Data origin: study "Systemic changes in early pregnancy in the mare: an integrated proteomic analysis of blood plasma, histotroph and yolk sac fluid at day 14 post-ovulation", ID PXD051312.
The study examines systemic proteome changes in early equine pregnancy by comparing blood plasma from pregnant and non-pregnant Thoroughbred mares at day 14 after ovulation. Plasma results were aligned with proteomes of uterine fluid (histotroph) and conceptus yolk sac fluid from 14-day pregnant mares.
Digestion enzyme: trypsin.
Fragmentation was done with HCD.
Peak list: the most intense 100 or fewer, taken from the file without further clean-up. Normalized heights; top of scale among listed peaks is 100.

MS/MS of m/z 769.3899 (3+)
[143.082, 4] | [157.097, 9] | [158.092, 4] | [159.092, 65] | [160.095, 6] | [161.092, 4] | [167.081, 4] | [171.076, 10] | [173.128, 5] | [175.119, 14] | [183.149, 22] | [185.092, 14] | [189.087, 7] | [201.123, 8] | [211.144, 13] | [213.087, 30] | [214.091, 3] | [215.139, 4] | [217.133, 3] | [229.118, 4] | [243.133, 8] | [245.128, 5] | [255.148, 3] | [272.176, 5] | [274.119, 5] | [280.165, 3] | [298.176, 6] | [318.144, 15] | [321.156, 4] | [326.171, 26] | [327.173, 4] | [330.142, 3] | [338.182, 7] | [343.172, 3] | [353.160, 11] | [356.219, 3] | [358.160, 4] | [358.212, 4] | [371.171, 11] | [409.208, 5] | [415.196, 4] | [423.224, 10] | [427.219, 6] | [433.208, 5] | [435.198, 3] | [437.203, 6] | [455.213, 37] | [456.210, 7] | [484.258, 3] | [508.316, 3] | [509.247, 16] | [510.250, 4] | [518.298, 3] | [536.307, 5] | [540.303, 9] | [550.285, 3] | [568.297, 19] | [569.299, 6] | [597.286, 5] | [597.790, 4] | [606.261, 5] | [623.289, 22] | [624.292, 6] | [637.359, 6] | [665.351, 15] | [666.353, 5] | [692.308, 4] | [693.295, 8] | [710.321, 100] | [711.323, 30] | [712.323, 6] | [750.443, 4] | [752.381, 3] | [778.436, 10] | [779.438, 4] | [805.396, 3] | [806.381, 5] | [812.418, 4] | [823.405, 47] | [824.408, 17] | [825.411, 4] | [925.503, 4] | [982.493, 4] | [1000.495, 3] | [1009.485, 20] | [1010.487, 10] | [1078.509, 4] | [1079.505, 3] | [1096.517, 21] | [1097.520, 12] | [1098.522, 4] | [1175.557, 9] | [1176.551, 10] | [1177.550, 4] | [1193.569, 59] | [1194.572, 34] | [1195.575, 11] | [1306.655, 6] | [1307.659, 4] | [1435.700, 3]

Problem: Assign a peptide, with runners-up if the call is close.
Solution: STFPLPDLELPSWLSNGNYR
Confidence: 99%
Alternatives: none

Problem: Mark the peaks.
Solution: int PS-CO 157.097, y1-NH3 158.092, immonium W 159.092, immonium W isotope 160.095, a2 161.092, int PS-H2O 167.081, b2-H2O 171.076, int LS-CO 173.128, y1 175.119, int PL-CO 183.149, int PS 185.092, b2 189.087, int LS 201.123, int PL 211.144, int PD 213.087, int PD isotope 214.091, int LE-CO 215.139, int FP-CO 217.133, int DL 229.118, int LE 243.133, int FP 245.128, int SW 274.119, int LPS-H2O 280.165, int LPS 298.176, b3-H2O 318.144, y2-NH3 321.156, int LPD 326.171, int LPD isotope 327.173, y2 338.182, int PSW-H2O 353.160, int LEL 356.219, int DLE 358.160, int FPL 358.212, int PSW 371.171, b4-H2O 415.196, int PLPD 423.224, int ELPS 427.219, b4 433.208, y3-NH3 435.198, int PDLE 455.213, int LPSW 484.258, y4 509.247, y4 isotope 510.250, int PLPDL 536.307, int PDLEL 568.297, int PDLEL isotope 569.299, y10++ 597.286, y10++ isotope 597.790, y5-NH3 606.261, y5 623.289, y5 isotope 624.292, int PLPDLE 665.351, int PLPDLE isotope 666.353, y6-H2O 692.308, y6-NH3 693.295, y6 710.321, y6 isotope 711.323, y6 2nd isotope 712.323, y7-H2O 805.396, y7-NH3 806.381, y7 823.405, y7 isotope 824.408, y7 2nd isotope 825.411, b9-H2O 982.493, b9 1000.495, y8 1009.485, y8 isotope 1010.487, y9-H2O 1078.509, y9-H2O isotope 1079.505, y9 1096.517, y9 isotope 1097.520, y9 2nd isotope 1098.522, y10-H2O 1175.557, y10-NH3 1176.551, y10-NH3 isotope 1177.550, y10 1193.569, y10 isotope 1194.572, y10 2nd isotope 1195.575, y11 1306.655, y11 isotope 1307.659, y12 1435.700

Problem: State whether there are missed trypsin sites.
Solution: It has none.

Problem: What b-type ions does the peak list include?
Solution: b2, b4 and b9.

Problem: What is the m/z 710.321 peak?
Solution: m/z 710.321 is identified as y6, representing the last 6 residues (SNGNYR), charge 1+.